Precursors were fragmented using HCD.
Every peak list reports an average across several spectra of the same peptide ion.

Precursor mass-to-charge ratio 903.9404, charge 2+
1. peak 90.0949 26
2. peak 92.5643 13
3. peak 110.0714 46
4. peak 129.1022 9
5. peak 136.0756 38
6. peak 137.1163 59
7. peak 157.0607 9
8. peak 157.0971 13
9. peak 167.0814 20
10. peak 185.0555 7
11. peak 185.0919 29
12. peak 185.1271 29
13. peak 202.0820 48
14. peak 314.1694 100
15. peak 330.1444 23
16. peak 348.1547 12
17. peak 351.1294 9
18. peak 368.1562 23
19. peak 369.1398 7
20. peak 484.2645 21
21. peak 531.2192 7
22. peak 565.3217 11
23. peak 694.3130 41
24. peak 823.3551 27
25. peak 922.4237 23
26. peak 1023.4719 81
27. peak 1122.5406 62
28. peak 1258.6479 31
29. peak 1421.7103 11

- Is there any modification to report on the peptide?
  Yes, this peptide has a heavy SILAC label on K6 and a heavy SILAC label on R16.

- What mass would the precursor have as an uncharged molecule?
  A neutral mass of 1805.866 Da follows from (m/z − 1.00728) × 2.

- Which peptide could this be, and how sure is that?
  1. SNPSYK[+8.0142]VTVEGHADER[+10.0083] 0.99

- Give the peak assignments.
  110.0714: imm(H), 136.0756: imm(Y), 157.0971: int PS-CO, 167.0814: int PS-H2O, 185.0555: b(2)-NH3, 185.0919: int PS, 185.1271: y(1), 202.0820: b(2), 314.1694: y(2), 330.1444: int PSY-H2O, 348.1547: int PSY, 368.1562: b(4)-H2O, 369.1398: b(4)-NH3, 484.2645: int PSYK[+8.0142], 531.2192: b(5)-H2O, 694.3130: y(6), 823.3551: y(7), 922.4237: y(8), 1023.4719: y(9), 1122.5406: y(10), 1258.6479: y(11), 1421.7103: y(12)

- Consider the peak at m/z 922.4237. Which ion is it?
  Ion y(8) is the peak at m/z 922.4237: the last 8 residues (VEGHADER), charge 1+.

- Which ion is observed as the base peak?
  m/z 314.1694 is identified as y(2), representing the last 2 residues (ER), charge 1+.